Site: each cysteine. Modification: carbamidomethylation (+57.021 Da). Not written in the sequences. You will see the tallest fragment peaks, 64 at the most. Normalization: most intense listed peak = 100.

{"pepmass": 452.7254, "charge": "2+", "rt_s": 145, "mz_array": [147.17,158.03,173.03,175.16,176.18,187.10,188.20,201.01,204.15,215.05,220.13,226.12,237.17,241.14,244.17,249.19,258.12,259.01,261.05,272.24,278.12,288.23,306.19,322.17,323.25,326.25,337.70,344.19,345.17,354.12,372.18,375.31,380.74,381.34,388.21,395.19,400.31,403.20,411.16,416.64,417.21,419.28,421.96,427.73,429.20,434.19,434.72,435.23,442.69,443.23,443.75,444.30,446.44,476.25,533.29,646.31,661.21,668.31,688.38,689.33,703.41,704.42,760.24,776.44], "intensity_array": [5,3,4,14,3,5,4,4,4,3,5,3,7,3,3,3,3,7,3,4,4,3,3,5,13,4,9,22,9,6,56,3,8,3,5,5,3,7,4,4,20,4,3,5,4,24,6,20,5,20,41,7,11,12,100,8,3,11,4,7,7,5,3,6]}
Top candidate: SGGGIGGGTGGK, 0.99
Formula: C35H61N13O15
Calculated monoisotopic mass: 903.4410 Da
Precursor error: -5.3 ppm
Cleavages seen: 7 of 11
Protein match: Uncharacterized protein (AB1Y20_019231, A0AB34JTI3)
Fragment matches: 147.17 is y1, 187.10 is y2-NH3, 204.15 is y2, 241.14 is b4-H2O, 244.17 is y3-NH3, 259.01 is b4, 344.19 is a5 or y4-H2O, 354.12 is b5-H2O, 372.18 is b5, 411.16 is b6-H2O, 419.28 is y5, 429.20 is b6, 443.75 is precursor-H2O 2+, 476.25 is y6, 533.29 is y7, 646.31 is y8, 703.41 is y9

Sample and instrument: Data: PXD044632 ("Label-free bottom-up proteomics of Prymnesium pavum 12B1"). The sample originates from Prymnesium parvum. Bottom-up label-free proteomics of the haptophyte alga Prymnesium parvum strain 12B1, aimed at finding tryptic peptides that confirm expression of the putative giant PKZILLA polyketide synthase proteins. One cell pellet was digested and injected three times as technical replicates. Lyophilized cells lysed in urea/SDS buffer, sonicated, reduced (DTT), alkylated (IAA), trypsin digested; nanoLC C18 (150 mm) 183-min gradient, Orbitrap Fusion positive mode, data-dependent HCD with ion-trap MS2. Experimental condition: strain: 12B1; material: lyophilized cell pellet; extract: tryptic peptides (urea/SDS lysate). The enzyme used for digestion was trypsin. Instrument used: Orbitrap Fusion. Fragmentation used: CID. MS2 resolution: low (0.5 m/z tolerance).